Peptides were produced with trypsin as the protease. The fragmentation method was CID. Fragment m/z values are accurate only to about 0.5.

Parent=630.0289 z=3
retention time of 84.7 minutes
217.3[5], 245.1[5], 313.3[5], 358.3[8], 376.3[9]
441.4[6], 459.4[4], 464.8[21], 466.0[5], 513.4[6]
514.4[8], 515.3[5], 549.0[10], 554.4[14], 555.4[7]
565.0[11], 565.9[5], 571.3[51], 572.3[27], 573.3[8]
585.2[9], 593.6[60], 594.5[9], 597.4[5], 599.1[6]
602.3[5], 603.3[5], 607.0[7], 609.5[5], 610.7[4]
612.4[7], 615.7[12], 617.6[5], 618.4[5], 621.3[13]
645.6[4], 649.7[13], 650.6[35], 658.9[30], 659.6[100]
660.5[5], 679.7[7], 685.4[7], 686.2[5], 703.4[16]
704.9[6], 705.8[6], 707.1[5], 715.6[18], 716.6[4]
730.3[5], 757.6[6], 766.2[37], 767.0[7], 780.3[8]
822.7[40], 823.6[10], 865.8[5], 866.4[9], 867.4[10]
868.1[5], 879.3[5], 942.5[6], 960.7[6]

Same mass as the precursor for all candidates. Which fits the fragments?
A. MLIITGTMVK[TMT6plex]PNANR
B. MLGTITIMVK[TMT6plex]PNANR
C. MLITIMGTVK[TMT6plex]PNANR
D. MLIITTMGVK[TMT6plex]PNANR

C
The b and y ions that match come to 13 for A, 10 for B, 17 for C and 12 for D.

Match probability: 99%
What each peak is:
mz,ion
571.3,y5
464.8,y6^2
514.4,y7^2
565.0,y8^2
593.6,y9^2
658.9,y10^2
715.6,y11^2
766.2,y12^2
822.7,y13^2
549.0,y13^3
245.1,b2
358.3,b3
459.4,b4
703.4,b6
960.7,b9
659.6,b10^2
685.4,b6-18
554.4,b5-18 or y5-17